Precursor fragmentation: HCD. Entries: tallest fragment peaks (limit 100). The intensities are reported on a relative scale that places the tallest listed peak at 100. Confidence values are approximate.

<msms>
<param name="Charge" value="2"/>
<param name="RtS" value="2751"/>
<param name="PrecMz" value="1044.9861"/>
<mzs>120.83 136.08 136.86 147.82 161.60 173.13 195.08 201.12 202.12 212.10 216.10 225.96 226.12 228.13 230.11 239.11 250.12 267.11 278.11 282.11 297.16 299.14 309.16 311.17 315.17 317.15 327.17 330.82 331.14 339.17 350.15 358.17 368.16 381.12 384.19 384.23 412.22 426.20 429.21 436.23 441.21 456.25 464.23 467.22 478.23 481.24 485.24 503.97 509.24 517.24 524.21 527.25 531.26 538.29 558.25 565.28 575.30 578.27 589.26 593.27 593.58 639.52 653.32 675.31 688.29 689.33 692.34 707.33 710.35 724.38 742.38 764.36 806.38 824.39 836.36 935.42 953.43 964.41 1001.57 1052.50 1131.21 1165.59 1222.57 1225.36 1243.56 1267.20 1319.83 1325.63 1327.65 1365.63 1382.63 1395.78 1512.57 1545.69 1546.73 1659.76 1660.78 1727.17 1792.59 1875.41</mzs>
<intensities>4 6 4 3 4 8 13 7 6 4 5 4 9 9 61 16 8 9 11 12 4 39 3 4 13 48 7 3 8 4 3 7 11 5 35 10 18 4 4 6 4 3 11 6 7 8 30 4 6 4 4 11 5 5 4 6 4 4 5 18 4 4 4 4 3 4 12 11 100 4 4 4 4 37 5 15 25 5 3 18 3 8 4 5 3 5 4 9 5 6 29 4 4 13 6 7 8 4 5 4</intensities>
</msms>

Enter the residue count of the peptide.
18 residues in total.

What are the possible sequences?
TQSLNYGC[Carbamidomethyl]IVENPQTHEV
Match probability: 99%

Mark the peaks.
y(3) 384.19 | y(4) 485.24 | y(6) 710.35 | y(7) 824.39 | y(8) 953.43 | y(9) 1052.50 | y(10) 1165.59 | y(12) 1382.63 | y(13) 1545.69 | b(2) 230.11 | b(3) 317.15 | b(6) 707.33 | b(7) 764.36 | y(4)-H2O 467.22 | y(6)-H2O 692.34 | y(7)-H2O 806.38 | y(8)-H2O 935.42 | b(2)-H2O 212.10 | b(3)-H2O 299.14 | b(4)-H2O 412.22 | b(5)-NH3 527.25 | b(6)-H2O 689.33 | a(2) 202.12 | SL-CO internal 173.13 | SL internal 201.12 | QS internal 216.10 | PQ internal 226.12 | LN internal 228.13 | TH internal 239.11 | NY-CO internal 250.12 | HE internal 267.11 | NY internal 278.11 | SLN-H2O internal 297.16 | PQT-H2O internal 309.16 | SLN internal 315.17 | PQT internal 327.17 | GC[Carbamidomethyl]I internal 331.14 | THE-H2O internal 350.15 | THE internal 368.16 | YGC[Carbamidomethyl] internal 381.12 | NPQT internal 441.21 | IVEN internal 456.25 | PQTH internal 464.23 | SLNY internal 478.23 | PQTHE internal 593.27 | Imm-Y 136.08

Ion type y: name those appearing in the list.
y3, y4, y6, y7, y8, y9, y10, y12 and y13.

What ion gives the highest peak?
The peak at m/z 710.35 is y(6): the last 6 residues (PQTHEV), charge 1+.